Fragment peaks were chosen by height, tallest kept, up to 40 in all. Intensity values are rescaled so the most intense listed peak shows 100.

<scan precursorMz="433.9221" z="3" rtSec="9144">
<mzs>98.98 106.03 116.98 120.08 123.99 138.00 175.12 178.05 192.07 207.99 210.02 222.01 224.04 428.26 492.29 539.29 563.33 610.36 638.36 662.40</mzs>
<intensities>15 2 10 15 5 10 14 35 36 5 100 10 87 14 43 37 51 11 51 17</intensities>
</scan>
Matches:
1. DRPGIVVAGIFR 90%
Molecular formula: C59H98N18O15; Protein's organism: Pseudomonas putida; Neutral mass: 1298.744 Da; Stretches of unproven order: D1-I5, G9-F11
Interpreted peaks: 120.08 is immonium F; 175.12 is y1; 492.29 is y4; 539.29 is b5; 563.33 is y5; 610.36 is a6; 638.36 is b6; 662.40 is y6

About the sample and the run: Sample organism: Pseudomonas putida KT2440. Experimental condition: strain: PaW85 (KT2440 isogenic); material: whole cells; genotype: wild type; medium: M9 glucose + casamino acids; time: mid-log phase. Digestion was done with trypsin. Tandem mass spectra were obtained on LTQ Orbitrap XL.